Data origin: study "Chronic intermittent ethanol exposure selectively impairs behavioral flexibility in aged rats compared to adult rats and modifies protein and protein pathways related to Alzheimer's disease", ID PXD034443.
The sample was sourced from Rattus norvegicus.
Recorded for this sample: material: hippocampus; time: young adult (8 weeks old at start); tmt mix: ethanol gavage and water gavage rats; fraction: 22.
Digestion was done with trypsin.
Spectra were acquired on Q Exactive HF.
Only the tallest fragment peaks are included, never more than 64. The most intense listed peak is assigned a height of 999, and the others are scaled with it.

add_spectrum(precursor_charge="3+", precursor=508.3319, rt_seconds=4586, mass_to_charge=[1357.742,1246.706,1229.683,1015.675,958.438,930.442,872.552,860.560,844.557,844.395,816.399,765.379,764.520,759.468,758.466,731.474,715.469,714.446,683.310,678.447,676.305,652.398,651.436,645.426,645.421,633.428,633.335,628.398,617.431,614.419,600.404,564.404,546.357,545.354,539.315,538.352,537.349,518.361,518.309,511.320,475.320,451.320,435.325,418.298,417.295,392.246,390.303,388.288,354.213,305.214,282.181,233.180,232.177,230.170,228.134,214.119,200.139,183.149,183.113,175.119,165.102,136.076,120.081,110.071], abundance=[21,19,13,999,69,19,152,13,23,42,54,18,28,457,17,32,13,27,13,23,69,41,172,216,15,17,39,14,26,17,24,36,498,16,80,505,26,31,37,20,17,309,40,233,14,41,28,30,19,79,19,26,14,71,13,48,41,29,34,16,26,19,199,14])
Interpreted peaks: 451.320 is y1 +K(+304.21), 538.352 is y2 +S, 651.436 is y3 +L, 764.520 is y4 +L, 418.298 is b1 +(+304.21)-L, 546.357 is b2 +Q, 645.426 is b3 +V, 759.468 is b4 +N, 872.552 is b5 +L, 633.428 is y3-H2O, 860.560 is y5-H2O, 628.398 is b3-NH3, 390.303 is a1, 518.361 is a2, 617.431 is a3, 731.474 is a4, 844.557 is a5, 200.139 is int. QV-CO, 214.119 is int. VN, 228.134 is int. QV, 305.214 is cleaved tag
Potential peptides:
1. (+304.21)-LQVNLLSK(+304.21)	firm
Calculated mass: 1521.9740 Da
Precursor error: -0.1 ppm
Share of listed intensity explained: 55%
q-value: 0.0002
Observed mass: 1521.974 Da
Stretches of unproven order: none